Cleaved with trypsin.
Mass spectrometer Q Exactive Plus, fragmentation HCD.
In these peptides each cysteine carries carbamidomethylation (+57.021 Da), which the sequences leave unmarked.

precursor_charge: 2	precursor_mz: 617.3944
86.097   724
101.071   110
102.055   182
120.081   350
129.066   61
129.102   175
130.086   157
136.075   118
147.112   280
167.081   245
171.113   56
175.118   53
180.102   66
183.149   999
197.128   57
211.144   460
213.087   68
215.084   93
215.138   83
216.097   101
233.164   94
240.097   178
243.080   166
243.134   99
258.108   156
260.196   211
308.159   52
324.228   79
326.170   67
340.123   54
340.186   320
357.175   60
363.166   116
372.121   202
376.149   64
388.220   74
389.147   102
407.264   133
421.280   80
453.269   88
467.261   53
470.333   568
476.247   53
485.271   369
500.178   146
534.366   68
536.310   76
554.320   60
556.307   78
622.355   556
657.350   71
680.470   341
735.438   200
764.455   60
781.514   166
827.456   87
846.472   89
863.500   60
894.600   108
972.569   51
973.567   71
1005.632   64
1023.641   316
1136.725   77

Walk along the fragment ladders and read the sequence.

Given a precursor m/z of 617.3944 and a charge of 2+, the neutral mass equals 1232.774 Da.

y series (read from the C-terminus; start 19.018, water plus a proton):
y1 147.112: +128.094 = K
y2 260.196: +113.084 = L/I
y4 470.333: +210.137 = maybe L/I + P; order not shown
y6 680.470: +210.137 = maybe L/I + P; order not shown
y7 781.514: +101.044 = T
y8 894.600: +113.086 = L/I
y9 1023.641: +129.041 = E
y10 1136.725: +113.084 = L/I
MH+ exceeds the last y ion by 97.06, corresponding to P

Starting from a proton (1.007), the b series reads from the N-terminus:
b2 211.144: +210.137 = maybe L/I + P; order not shown
b3 340.186: +129.042 = E
b4 453.269: +113.083 = L/I
b5 554.320: +101.051 = T
b7 764.455: +210.135 = maybe L/I + P; order not shown

Combined: PLELT<gap 210.135><gap 210.137>LK. These steps give only the mass of each gap. L = Leu or Ile.

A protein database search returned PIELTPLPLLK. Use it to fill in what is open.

PL accounts for the 210.135 gap (calc. 210.137).
PL accounts for the 210.137 gap (calc. 210.137).
The whole peptide comes to 1232.774 Da, against 1232.774 measured.

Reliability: confident, 99%
Fragment ions: y_1 = 147.112 | y_2 = 260.196 | y_4 = 470.333 | y_6 = 680.470 | y_7 = 781.514 | y_8 = 894.600 | y_9 = 1023.641 | y_10 = 1136.725 | b_2 = 211.144 | b_3 = 340.186 | b_4 = 453.269 | b_5 = 554.320 | b_7 = 764.455 | y_1-H2O = 129.102 | y_1-NH3 = 130.086 | y_9-H2O = 1005.632 | b_5-H2O = 536.310 | a_2 = 183.149 | int. LT-H2O = 197.128 | int. LT = 215.138 | int. IE = 243.134 | int. LPL = 324.228 | int. PLPL = 421.280 | int. PLPLL = 534.366 | L/I immonium = 86.097 | E immonium = 102.055